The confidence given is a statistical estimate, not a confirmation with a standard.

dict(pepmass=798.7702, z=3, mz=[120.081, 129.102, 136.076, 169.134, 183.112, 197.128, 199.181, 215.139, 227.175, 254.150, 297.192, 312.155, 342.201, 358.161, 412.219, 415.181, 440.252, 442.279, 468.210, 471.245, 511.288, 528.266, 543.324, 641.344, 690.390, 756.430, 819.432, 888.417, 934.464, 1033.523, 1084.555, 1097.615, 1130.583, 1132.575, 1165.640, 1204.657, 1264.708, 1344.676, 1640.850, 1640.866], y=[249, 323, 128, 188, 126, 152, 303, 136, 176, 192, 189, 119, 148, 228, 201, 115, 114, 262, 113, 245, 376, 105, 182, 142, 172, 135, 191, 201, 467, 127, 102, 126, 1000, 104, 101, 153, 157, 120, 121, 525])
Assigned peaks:
immonium F	120.081
int(VP-CO)	169.134
int(VP)	197.128
a2	199.181
b2	227.175
int(PAK)	297.192
int(DVP)	312.155
b3	342.201
int(LDE)	358.161
int(PAKD)	412.219
int(DELG)	415.181
y4	442.279
b4	471.245
int(PAKDV)	511.288
y5	543.324
b6	641.344
y6	690.390
y7	819.432
y8	934.464
y9	1033.523
y20++	1084.555
y10	1130.583
y21-NH3++	1132.575
b11	1165.640
b12	1264.708
y12	1344.676
y15	1640.866
Suggested sequence: LLDELGIPAKDVPVDEFTPLGR, 99%
Mods: none
Molecular formula: C109H176N26O34
Calculated mass: 2393.2842 Da
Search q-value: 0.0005
Neutral mass: 2393.289 Da

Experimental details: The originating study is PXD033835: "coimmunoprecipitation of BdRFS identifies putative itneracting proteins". The sample derives from Brachypodium distachyon. Sample details: material: leaf; health: healthy; extract: co-immunoprecipitation eluate, in-gel trypsin digest. Proteins were subjected to digestion with trypsin. Which instrument? Q Exactive HF. The software merged each recognised isotope cluster into one peak at charge 1.